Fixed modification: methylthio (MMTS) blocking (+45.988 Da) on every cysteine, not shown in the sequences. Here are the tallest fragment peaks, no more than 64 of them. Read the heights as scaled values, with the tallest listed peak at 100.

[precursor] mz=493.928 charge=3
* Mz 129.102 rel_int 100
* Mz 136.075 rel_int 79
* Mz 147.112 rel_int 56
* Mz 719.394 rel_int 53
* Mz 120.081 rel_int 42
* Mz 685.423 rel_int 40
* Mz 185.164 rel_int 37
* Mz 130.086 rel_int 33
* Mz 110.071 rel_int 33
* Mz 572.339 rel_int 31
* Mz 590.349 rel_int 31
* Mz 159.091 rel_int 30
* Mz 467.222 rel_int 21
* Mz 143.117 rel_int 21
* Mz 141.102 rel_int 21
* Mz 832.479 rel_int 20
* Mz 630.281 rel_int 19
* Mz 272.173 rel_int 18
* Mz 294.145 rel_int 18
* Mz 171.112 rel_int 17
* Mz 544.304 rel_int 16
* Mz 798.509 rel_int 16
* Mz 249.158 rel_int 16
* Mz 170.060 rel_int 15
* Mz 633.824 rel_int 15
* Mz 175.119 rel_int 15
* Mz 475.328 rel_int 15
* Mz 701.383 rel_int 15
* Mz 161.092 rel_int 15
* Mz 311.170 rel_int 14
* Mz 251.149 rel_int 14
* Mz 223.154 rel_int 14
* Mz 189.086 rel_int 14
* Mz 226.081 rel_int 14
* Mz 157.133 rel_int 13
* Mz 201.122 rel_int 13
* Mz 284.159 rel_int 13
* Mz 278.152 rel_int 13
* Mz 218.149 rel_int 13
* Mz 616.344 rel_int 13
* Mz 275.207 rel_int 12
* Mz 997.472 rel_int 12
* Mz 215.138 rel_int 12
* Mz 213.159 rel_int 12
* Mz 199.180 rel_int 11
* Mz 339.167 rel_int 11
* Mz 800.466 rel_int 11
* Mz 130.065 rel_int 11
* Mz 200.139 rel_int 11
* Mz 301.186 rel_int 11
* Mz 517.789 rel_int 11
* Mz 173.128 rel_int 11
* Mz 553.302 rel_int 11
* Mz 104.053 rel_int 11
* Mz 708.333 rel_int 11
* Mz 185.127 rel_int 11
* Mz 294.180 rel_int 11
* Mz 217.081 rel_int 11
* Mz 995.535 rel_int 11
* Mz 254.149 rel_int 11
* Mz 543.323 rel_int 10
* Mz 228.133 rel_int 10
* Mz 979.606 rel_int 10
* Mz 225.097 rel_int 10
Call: QNLEYLEDSLKK
Match probability: 0.99
Could also be: nothing close
Modified residues: none; Chemical formula: C65H106N16O23; Theoretical neutral mass: 1478.7617 Da; Share of listed intensity explained: 42%; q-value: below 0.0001; Neutral mass: 1478.762 Da
Ions assigned: 129.102 [y1-18]; 130.086 [y1-17]; 136.075 [Y immonium]; 147.112 [y1]; 225.097 [b2-18]; 226.081 [b2-17]; 275.207 [y2]; 339.167 [b3-17]; 467.222 [b4-18]; 475.328 [y4]; 572.339 [y5-18]; 590.349 [y5]; 630.281 [b5-18]; 701.383 [y6-18]; 719.394 [y6]; 832.479 [y7]; 995.535 [y8]

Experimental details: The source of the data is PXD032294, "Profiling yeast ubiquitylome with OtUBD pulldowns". Sampled organism(s): Saccharomyces cerevisiae. Digest: trypsin. The instrument in this experiment was Q Exactive.